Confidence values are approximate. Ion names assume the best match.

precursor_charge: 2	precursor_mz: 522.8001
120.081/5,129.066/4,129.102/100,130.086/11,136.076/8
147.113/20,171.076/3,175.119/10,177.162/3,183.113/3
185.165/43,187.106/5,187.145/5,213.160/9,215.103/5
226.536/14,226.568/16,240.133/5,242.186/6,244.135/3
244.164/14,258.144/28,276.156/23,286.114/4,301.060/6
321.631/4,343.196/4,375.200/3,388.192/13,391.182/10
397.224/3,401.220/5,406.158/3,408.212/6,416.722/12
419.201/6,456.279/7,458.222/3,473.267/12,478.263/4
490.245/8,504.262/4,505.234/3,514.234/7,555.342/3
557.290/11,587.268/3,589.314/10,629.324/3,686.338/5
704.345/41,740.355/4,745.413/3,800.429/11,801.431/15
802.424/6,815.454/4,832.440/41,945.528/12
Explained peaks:
y_1 +K	147.113
y_2 +E	276.156
y_3 +D	391.182
y_4 +V	490.245
y_5 +V	589.314
y_6 +D	704.345
y_7 +K	832.440
y_7++	416.722
y_8 +L	945.528
y_8++	473.267
b_2 +VL	213.160
b_4 +KD	456.279
b_5 +V	555.342
y_1-H2O	129.102
y_1-NH3	130.086
y_2-H2O	258.144
y_6-H2O	686.338
y_7-NH3++	408.212
a_2	185.165
DV-CO internal	187.106
DV internal	215.103
LK internal	242.186
KDV internal	343.196
Rank 1: VLKDVVDEK
Estimated probability: 0.99
Runners-up: n/a
Modified residues: none
Elemental formula: C46H81N11O16
Calculated mass: 1043.5863 Da
Error: -0.6 ppm
Intensity explained: 66%
From protein: ATP synthase subunit b (atpF, H9UB89)
Species: Fervidobacterium pennivorans

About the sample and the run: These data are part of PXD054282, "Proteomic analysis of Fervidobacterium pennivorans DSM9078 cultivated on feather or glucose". Sample species: Fervidobacterium pennivorans DSM 9078. Sample conditions: strain: DSM 9078; genome: CP003260. Protein cleavage by trypsin. Data were collected on Orbitrap Exploris 480.